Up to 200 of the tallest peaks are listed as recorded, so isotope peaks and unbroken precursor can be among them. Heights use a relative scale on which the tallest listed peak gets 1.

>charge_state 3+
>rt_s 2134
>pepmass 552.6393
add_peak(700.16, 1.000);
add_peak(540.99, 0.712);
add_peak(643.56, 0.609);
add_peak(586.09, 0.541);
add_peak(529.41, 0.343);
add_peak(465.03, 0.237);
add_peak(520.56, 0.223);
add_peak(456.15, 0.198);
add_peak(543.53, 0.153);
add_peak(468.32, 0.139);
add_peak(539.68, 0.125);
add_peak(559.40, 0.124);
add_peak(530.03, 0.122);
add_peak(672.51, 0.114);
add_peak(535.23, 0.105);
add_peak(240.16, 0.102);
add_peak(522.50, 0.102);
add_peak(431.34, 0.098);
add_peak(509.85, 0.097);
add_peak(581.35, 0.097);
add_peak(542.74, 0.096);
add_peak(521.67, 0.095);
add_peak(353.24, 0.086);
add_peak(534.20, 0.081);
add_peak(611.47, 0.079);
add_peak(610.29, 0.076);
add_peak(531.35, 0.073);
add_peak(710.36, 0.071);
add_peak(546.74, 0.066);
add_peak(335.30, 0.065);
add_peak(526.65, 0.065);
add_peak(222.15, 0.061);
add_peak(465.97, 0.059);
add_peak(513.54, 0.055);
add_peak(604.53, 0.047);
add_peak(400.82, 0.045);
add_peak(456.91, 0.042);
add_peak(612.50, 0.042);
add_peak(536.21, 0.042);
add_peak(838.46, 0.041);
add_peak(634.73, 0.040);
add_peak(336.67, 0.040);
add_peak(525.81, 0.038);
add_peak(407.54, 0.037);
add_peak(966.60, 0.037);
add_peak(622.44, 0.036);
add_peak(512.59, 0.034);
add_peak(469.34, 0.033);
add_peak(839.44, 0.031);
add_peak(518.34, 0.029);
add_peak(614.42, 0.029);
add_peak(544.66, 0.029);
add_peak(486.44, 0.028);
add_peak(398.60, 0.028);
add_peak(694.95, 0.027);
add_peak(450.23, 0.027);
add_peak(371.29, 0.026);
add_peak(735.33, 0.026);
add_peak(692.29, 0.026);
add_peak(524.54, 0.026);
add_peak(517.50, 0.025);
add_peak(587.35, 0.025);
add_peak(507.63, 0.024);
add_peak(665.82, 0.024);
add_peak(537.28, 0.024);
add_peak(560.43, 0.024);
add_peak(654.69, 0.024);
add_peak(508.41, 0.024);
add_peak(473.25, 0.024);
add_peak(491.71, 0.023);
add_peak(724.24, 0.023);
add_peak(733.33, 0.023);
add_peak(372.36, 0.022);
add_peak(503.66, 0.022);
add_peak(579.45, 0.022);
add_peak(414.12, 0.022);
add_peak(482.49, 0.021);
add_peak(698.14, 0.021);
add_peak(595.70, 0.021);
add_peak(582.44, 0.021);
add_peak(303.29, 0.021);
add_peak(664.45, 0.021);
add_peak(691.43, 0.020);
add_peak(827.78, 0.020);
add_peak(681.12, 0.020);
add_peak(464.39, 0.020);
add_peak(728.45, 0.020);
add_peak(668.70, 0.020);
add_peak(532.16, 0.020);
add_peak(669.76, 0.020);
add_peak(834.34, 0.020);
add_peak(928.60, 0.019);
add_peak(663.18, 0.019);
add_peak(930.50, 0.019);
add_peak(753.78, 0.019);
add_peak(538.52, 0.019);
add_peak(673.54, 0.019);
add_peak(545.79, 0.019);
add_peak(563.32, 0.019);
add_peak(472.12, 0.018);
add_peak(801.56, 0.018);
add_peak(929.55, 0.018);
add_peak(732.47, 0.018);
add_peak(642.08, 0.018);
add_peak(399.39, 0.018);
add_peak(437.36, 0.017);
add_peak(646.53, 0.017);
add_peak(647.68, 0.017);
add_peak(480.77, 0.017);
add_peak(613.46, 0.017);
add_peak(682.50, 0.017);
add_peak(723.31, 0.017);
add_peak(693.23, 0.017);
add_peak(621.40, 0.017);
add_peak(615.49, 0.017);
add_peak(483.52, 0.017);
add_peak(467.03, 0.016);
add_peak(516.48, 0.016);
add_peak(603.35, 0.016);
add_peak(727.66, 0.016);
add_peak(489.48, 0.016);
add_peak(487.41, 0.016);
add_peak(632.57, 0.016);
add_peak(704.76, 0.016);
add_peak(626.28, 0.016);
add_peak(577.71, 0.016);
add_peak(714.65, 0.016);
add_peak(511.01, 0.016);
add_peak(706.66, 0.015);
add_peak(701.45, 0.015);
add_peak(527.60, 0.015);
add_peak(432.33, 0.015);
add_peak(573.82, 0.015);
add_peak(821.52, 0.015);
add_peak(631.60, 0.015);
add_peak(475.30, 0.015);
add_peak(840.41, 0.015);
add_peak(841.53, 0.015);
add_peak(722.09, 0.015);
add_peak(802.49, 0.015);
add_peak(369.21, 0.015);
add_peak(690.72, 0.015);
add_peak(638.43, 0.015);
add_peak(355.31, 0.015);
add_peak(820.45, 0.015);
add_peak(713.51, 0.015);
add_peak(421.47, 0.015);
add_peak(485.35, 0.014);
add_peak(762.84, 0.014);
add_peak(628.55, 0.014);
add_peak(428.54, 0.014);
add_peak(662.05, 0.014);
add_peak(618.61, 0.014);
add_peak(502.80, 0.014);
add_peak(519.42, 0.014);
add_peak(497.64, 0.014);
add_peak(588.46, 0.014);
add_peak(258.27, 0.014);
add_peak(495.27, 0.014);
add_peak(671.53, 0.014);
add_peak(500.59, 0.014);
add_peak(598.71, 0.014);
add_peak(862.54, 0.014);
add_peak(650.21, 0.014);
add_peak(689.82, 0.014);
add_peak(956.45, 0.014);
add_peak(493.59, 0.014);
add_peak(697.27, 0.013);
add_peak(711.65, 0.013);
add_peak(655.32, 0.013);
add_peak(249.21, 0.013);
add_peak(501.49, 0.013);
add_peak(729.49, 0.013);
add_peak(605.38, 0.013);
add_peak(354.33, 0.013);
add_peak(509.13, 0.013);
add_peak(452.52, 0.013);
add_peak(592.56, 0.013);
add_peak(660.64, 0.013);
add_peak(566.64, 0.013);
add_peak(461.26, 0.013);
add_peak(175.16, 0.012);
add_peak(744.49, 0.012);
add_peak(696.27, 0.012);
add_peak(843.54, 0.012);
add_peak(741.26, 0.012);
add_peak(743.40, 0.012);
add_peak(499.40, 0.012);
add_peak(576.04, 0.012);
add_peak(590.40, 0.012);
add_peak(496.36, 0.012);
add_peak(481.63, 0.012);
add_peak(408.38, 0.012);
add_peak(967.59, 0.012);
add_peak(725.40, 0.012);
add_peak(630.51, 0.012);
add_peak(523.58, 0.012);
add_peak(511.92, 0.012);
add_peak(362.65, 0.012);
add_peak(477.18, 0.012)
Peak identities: y2+ (303.29); y3+ (431.34); y4+ (559.40); y5+ (672.51); y7++ (465.03); y8++ (529.41); y9++ (586.09); y10++ (643.56); y11++ (700.16); y12+++ (509.85); b3+ (371.29); b4+ (486.44); y8-H2O++ (520.56); b2-H2O+ (240.16); b4-H2O+ (468.32); b5-H2O+ (581.35); b3-H2O+ or y8+++ (353.24); y3+ 13C (432.33); y4+ 13C (560.43); y5+ 13C (673.54)
Proposed peptide: EKLDIEQKLQQQR, secure, 99%
Molecular formula: C70H122N22O24
Share of listed intensity explained: 42%
Bond coverage: 10 of 12
Measured neutral mass: 1654.896 Da
Order not shown by the fragments: Q7-K8, Q12-R13

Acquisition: The sample analysed here came from Magallana gigas. Sample conditions: material: gill mitochondria. The protein sample was treated with trypsin for digestion. Fragmentation mode: CID. Fragments were measured at unit resolution, so match them within 0.5 m/z.